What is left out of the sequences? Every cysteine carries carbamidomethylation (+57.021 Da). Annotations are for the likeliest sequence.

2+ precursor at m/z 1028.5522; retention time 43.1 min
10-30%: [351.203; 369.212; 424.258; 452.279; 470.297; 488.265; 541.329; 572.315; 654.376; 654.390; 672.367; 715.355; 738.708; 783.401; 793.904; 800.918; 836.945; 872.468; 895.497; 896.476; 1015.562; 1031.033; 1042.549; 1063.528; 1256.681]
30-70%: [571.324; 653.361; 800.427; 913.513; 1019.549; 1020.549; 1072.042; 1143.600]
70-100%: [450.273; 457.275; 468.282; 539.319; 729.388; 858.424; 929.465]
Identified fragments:
y4 457.275
y5 +N 571.324
y6 +T 672.367
y7 +G 729.388
y8 +E 858.424
y9 +A 929.465
y10 +L 1042.549
y11 +T 1143.600
y12 +I 1256.681
b4 369.212
b5 +V 468.282
b6 +A 539.319
b7 +N 653.361
b8 +F 800.427
b9 +I 913.513
b4-H2O 351.203
b5-H2O 450.273
b8-NH3 783.401
b9-H2O 895.497
prec-H2O 2+ 1019.549
Sequences that fit:
#1 APVTVANFITLAEGTNPNVK | 99%
Error: -5.0 ppm | Intensity explained: 73% | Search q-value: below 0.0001 | Precursor neutral mass: 2055.090 Da

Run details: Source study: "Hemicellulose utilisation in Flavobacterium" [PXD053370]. Sampled organism(s): Flavobacterium sp. F52. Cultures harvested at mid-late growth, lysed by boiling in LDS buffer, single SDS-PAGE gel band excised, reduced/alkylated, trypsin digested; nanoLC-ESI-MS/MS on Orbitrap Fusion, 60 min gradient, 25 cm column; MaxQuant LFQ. Experimental condition: strain: DSM2064 (UW101); material: whole cells; medium: minimal A medium with glucose. Peptides were generated by digestion with trypsin. Instrument | Orbitrap Fusion.